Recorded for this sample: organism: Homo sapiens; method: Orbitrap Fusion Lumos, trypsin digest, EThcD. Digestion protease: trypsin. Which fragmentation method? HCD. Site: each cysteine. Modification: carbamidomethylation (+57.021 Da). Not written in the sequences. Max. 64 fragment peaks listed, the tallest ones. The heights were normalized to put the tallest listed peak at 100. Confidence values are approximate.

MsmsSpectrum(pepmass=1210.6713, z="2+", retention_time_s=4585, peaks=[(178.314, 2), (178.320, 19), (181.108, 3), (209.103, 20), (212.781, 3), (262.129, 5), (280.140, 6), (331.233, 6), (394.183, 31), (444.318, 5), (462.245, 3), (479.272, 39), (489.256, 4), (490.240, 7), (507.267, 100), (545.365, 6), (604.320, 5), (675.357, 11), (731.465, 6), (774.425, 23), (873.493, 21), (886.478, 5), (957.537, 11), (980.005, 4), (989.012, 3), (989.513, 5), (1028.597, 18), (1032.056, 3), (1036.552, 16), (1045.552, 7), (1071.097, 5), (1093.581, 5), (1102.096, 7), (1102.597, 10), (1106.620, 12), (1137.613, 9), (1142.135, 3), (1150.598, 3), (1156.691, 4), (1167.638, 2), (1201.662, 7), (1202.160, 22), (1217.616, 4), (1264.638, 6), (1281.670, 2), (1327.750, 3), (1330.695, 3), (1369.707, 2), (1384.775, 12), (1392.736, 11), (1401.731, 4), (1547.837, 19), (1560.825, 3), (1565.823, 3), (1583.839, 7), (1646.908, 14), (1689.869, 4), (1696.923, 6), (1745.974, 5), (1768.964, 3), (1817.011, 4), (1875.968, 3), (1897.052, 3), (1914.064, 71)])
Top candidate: HAANIPAVVYGGNKPAESVTILAK
Certainty: 0.99
Could also be: n/a
PTMs: none | Molecular formula: C109H178N30O32 | Monoisotopic mass: 2419.3223 Da | Bonds covered: 21 of 23 | Residues whose order the peaks leave open: P15-A16, S18-V19
Peak identities: y3 = 331.233, y4 = 444.318, y5 = 545.365, y7 = 731.465, y10 = 1028.597, y11 = 1156.691, y13 = 1327.750, y14 = 1384.775, y15 = 1547.837, y16 = 1646.908, y17 = 1745.974, y18 = 1817.011, y19 = 1914.064, y19(2+) = 957.537, y21(2+) = 1071.097, y22(2+) = 1106.620, y23(2+) = 1142.135, b2 = 209.103, b3 = 280.140, b4 = 394.183, b5 = 507.267, b6 = 604.320, b7 = 675.357, b8 = 774.425, b9 = 873.493, b10 = 1036.552, b11 = 1093.581, b12 = 1150.598, b13 = 1264.638, b14 = 1392.736, b16 = 1560.825, b17 = 1689.869, b19 = 1875.968, b20(2+) = 989.012, b21(2+) = 1045.552, b22(2+) = 1102.096, b23(2+) = 1137.613, y19-NH3 = 1897.052, b3-H2O = 262.129, b5-H2O = 489.256, b5-NH3 = 490.240, b20-H2O(2+) = 980.005, a2 = 181.108, a5 = 479.272, p-H2O(2+) = 1201.662, p-NH3(2+) = 1202.160, b20(2+) iso1 = 989.513, b22(2+) iso1 = 1102.597